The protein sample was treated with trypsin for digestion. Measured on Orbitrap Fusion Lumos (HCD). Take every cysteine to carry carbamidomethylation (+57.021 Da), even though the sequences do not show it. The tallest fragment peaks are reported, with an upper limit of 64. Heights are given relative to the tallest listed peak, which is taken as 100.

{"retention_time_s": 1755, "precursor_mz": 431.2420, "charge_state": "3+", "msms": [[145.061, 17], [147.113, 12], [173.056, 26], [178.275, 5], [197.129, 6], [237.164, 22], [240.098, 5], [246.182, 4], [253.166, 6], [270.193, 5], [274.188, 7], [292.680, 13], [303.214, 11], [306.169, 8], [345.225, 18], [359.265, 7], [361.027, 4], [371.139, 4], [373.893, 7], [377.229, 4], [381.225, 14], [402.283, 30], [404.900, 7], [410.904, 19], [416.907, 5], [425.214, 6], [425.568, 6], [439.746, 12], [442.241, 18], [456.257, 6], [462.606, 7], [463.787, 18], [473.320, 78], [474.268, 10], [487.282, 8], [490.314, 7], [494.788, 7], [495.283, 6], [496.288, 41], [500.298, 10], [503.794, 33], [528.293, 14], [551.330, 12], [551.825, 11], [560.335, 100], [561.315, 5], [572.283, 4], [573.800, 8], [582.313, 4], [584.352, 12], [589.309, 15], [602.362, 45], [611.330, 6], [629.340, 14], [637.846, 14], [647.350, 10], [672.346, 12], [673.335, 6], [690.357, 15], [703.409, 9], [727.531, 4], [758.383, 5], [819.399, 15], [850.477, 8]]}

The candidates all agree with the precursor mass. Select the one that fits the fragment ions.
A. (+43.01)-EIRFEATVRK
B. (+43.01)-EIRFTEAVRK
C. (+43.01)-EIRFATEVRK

(+43.01)-EIRFTEAVRK, choice B. Ion types: b and y; matched: 10 for A, 15 for B and 10 for C.

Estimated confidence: probable
Annotation:
145.061: a1
147.113: y1
173.056: b1
237.164: y4(2+)
270.193: IR internal
292.680: y5-18(2+)
303.214: y2
373.893: y9(3+)
402.283: y3
425.214: b3-17
425.568: precursor-17(3+)
442.241: b3
456.257: EAVR internal
473.320: y4
494.788: y8-18(2+)
495.283: y8-17(2+)
503.794: y8(2+)
551.330: y9-18(2+)
551.825: y9-17(2+)
560.335: y9(2+)
561.315: a4
572.283: b4-17
584.352: y5-18
589.309: b4
602.362: y5
672.346: b5-18
673.335: b5-17
690.357: b5
703.409: y6
819.399: b6
850.477: y7